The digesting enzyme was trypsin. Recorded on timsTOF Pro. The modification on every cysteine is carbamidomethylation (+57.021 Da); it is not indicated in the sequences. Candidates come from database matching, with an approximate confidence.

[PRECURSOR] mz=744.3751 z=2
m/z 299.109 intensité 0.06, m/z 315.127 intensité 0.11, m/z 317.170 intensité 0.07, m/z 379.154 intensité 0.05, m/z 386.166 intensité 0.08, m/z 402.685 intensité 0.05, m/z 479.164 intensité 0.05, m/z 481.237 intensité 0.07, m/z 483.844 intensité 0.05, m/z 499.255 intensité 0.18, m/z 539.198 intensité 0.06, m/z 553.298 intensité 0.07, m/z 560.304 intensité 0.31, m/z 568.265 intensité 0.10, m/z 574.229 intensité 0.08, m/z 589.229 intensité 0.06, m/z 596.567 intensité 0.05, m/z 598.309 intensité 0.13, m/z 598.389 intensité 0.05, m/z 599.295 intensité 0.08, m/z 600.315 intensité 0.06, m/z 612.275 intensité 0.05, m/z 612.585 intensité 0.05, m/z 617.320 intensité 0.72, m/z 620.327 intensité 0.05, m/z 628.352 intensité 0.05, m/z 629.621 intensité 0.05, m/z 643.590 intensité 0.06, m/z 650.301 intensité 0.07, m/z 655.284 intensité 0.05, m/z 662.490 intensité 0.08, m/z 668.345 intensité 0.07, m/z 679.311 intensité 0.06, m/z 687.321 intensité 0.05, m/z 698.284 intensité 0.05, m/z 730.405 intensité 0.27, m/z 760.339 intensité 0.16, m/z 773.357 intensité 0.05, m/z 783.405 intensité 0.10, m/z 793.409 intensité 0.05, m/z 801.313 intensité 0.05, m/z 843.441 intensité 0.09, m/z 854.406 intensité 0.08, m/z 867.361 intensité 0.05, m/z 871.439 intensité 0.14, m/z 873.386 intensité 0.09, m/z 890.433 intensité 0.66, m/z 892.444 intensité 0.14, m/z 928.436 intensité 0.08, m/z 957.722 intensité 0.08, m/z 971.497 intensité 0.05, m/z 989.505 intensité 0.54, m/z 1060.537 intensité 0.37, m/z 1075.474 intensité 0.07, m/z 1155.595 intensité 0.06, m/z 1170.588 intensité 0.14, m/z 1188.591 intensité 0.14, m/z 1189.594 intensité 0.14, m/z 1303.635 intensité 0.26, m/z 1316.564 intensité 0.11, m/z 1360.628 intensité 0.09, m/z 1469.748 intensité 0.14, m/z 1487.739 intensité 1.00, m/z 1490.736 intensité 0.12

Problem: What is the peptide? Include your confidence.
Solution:
1) LADQAVCIGPASSAK, probability 99%

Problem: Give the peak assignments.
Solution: y6 560.304; y7 617.320; y8 730.405; y9 890.433; y10 989.505; y11 1060.537; y12 1188.591; y13 1303.635; b5 499.255; b6 598.309; b8 871.439; b9 928.436; y10-H2O 971.497; y12-H2O 1170.588; y14-NH3 2+ 679.311; b5-H2O 481.237; b8-NH3 854.406; prec 1487.739; ADQ internal 315.127; ADQA internal 386.166; y12 iso1 1189.594

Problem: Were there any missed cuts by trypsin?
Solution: None present.

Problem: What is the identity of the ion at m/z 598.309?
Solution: Identity of m/z 598.309: b6 - the first 6 residues (LADQAV), charge 1+.